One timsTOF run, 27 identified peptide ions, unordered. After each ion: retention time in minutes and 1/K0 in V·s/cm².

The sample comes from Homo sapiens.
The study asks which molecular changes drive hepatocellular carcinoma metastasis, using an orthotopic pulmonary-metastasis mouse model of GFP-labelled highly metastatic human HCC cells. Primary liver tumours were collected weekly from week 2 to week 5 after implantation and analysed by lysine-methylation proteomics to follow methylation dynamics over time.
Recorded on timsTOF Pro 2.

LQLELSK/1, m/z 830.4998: 27.7 min, 1/K0 1.316
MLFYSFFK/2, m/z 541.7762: 54.8 min, 1/K0 0.871
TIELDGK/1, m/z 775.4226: 16.2 min, 1/K0 1.286
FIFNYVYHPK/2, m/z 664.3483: 40.2 min, 1/K0 0.995
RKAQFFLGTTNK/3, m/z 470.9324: 18.7 min, 1/K0 0.808
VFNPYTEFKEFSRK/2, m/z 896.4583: 40.3 min, 1/K0 1.145
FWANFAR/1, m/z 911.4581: 36.4 min, 1/K0 1.321
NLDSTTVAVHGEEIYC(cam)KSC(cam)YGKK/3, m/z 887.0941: 25.5 min, 1/K0 1.090
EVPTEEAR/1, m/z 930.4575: 9.1 min, 1/K0 1.317
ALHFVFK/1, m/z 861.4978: 31.2 min, 1/K0 1.317
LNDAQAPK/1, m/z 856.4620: 8.6 min, 1/K0 1.317
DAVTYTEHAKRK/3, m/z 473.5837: 8.4 min, 1/K0 0.772
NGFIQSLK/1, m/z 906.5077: 28.5 min, 1/K0 1.319
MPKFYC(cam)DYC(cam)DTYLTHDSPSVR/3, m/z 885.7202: 34.3 min, 1/K0 1.040
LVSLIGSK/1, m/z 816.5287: 28.4 min, 1/K0 1.317
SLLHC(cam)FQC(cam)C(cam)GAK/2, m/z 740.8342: 24.0 min, 1/K0 1.011
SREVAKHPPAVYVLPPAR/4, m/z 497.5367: 22.8 min, 1/K0 0.849
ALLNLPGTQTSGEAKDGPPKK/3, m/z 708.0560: 27.6 min, 1/K0 0.946
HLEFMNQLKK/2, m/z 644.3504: 24.5 min, 1/K0 0.973
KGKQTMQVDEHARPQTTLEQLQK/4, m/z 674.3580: 18.5 min, 1/K0 0.918
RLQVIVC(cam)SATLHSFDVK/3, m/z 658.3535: 38.2 min, 1/K0 0.949
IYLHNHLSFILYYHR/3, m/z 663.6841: 39.6 min, 1/K0 0.923
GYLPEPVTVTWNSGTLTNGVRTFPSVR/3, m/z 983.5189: 52.2 min, 1/K0 1.169
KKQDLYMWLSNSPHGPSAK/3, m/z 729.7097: 30.6 min, 1/K0 0.970
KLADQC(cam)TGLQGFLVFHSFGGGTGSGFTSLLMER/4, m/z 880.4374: 57.9 min, 1/K0 0.928
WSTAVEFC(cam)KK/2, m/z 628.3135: 25.6 min, 1/K0 0.928
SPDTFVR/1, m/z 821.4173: 16.3 min, 1/K0 1.306